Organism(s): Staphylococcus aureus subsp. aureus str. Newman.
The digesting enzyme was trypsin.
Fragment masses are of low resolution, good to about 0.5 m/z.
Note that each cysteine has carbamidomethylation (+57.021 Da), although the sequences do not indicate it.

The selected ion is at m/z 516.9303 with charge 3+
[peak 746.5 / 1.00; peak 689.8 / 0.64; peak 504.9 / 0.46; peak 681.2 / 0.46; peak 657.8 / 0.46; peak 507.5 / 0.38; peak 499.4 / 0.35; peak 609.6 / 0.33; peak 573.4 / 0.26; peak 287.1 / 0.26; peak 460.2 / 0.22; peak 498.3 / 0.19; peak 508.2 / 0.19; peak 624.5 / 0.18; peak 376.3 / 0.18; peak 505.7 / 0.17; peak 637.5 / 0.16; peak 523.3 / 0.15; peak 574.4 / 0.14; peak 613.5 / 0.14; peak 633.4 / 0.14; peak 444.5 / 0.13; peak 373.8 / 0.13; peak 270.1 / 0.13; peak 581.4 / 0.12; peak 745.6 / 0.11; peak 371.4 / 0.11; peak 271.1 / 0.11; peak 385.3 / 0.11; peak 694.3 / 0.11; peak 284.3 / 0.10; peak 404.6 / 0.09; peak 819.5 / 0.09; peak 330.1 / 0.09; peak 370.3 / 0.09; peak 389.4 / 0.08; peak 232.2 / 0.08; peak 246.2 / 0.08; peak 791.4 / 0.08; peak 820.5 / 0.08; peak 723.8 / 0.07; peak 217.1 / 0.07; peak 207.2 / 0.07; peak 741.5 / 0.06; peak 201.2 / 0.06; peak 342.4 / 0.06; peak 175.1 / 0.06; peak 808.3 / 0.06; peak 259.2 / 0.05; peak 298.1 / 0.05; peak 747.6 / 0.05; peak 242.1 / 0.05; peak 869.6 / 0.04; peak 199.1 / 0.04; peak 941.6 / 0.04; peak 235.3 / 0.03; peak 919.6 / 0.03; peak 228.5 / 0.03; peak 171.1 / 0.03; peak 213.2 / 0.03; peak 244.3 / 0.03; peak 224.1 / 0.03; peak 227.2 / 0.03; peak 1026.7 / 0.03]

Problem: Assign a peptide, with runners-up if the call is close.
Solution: AVLTDIQNGNFSNR
How sure: 99%

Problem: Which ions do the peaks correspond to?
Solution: 171.1 b2, 175.1 y1, 284.3 b3, 371.4 b7^2+, 376.3 y3, 385.3 b4, 504.9 b10-H2O^2+, 523.3 y4, 613.5 b6, 624.5 y11-H2O^2+, 633.4 y11^2+, 637.5 y5, 681.2 y12-H2O^2+, 689.8 y12^2+, 694.3 y6, 741.5 b7, 791.4 y7-NH3, 808.3 y7, 1026.7 b10

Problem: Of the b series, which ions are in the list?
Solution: b2, b3, b4, b6, b7 and b10.

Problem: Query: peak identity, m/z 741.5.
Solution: Peak at m/z 741.5, assigned b7: the first 7 residues (AVLTDIQ), charge 1+.